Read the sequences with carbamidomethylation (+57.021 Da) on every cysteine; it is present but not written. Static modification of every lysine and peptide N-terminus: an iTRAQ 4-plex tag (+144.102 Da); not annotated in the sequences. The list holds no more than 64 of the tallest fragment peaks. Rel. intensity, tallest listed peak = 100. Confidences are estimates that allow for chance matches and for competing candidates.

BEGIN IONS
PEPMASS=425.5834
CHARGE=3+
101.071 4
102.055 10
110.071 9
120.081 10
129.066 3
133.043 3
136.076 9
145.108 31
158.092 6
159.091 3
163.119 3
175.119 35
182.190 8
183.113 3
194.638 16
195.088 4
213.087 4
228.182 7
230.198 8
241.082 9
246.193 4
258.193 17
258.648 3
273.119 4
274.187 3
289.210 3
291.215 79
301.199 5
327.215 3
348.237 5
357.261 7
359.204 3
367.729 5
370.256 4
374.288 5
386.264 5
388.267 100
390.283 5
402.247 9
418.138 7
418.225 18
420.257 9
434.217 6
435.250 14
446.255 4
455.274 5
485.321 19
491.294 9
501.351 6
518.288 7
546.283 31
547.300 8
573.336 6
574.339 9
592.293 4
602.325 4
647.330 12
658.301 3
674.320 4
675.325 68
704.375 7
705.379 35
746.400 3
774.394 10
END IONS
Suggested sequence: ICQEVLPK
Certainty: 0.99
Mods: only the fixed ones; Molecular formula: C51[13C]6H99N13[15N]2O15S; Calculated mass: 1273.7308 Da; Intensity explained: 59%; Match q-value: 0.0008; From protein: Protein NipSnap homolog 2 (Nipsnap2, O55126); Position in protein: 87-94; Neutral mass: 1273.728 Da; Stretches of unproven order: none
Fragment matches: {"388.267": "y2", "291.215": "y1", "675.325": "b4", "145.108": "tag ion", "546.283": "b3", "418.225": "b2", "258.193": "b1", "194.638": "y2^2", "647.330": "a4", "774.394": "b5", "102.055": "imm E", "420.257": "y6-H2O^2", "230.198": "a1", "518.288": "a3", "418.138": "int CQE", "501.351": "y3", "370.256": "y2-H2O", "101.071": "imm Q", "274.187": "y1-NH3", "746.400": "a5", "658.301": "b4-NH3", "133.043": "imm C(cam)"}

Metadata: Species sampled: Mus musculus. Sample details: material: sperm; itraq mix: Cmtm4 knockout and wild type. The digestion used trypsin. Instrument = Q Exactive.